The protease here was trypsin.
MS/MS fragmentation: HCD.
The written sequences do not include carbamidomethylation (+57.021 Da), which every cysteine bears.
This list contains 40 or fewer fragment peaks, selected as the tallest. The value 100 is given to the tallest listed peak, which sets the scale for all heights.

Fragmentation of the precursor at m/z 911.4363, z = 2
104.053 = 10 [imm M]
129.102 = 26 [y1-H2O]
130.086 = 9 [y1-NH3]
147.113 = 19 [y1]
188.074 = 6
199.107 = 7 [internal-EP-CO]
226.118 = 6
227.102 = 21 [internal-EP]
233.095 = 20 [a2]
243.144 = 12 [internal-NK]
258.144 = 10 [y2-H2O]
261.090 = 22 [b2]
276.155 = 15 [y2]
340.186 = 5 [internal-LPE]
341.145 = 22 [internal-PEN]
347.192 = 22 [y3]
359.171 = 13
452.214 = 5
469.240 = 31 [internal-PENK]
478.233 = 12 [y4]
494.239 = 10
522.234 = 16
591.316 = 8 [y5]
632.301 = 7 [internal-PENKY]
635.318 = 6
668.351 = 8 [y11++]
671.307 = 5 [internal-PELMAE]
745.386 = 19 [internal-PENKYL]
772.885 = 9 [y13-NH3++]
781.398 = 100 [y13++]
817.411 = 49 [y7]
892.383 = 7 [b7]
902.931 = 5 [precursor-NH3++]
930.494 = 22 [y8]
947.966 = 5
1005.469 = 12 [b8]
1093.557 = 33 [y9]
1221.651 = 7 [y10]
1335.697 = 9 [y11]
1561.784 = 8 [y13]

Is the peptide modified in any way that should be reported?
Modifications to report: none.

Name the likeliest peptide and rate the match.
* MEPENKYLPELMAEK, probable, 90%